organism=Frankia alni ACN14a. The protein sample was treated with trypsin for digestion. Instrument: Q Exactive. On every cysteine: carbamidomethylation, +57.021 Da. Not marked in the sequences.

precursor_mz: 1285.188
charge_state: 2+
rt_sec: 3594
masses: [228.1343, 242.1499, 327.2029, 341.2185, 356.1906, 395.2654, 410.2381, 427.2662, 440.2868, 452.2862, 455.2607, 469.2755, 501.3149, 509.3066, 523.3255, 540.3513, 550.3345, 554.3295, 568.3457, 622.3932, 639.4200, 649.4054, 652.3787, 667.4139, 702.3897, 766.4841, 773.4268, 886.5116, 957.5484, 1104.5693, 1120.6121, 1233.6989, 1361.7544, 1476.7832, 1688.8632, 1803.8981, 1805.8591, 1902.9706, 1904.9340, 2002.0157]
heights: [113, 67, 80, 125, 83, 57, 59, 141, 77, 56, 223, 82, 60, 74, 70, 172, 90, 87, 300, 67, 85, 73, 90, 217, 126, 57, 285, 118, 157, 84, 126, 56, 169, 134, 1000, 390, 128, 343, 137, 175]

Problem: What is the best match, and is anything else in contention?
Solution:
  GGLVGALVVDPDDQLYAIASNGGVLR | 99%

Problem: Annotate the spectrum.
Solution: b3+ (228.1343) | internal-QL (242.1499) | b4+ (327.2029) | internal-LVGA (341.2185) | y4-NH3+ (427.2662) | b6+ (455.2607) | y5+ (501.3149) | a7+ (540.3513) | b7-H2O+ (550.3345) | b7+ (568.3457) | a8+ (639.4200) | b8-H2O+ (649.4054) | b8+ (667.4139) | y7+ (702.3897) | b9+ (766.4841) | y8+ (773.4268) | y9+ (886.5116) | y10+ (957.5484) | y11+ (1120.6121) | y12+ (1233.6989) | y13+ (1361.7544) | y14+ (1476.7832) | y16+ (1688.8632) | y17+ (1803.8981) | y18+ (1902.9706) | y19+ (2002.0157)

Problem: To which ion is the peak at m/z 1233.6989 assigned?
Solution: That's y12+ at m/z 1233.6989, in other words the last 12 residues (LYAIASNGGVLR), charge 1+.